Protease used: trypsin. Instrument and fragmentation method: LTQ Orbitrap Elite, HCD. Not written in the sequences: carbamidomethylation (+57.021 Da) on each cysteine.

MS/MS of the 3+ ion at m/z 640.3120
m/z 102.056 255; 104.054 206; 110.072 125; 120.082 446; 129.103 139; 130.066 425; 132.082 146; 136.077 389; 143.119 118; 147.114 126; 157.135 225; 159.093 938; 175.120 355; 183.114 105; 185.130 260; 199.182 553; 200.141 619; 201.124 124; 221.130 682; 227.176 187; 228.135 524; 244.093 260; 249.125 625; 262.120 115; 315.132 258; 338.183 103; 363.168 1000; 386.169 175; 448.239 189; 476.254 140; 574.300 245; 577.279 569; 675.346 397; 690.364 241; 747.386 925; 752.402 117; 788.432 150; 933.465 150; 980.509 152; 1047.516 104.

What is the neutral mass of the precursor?
(m/z − 1.00728) × 3 = 1917.914 Da.

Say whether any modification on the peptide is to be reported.
No, there is none to report.

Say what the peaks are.
102.056 E immonium, 104.054 M immonium, 159.093 W immonium, 175.120 y1+, 199.182 a2+, 227.176 b2+, 315.132 int NEA, 386.169 int NEAA, 448.239 y3+, 577.279 y4+, 690.364 y5+, 747.386 y6+, 933.465 y7+, 1047.516 y8+

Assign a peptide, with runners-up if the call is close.
* IINEAAMENWGIECIR (prob. 99%)

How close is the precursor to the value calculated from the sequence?
Taking 640.3098 as the calculated m/z, the error equals +3.4 ppm.

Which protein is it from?
Slp2p (SLP2, A0A1D8PIA6), residues 223 to 238.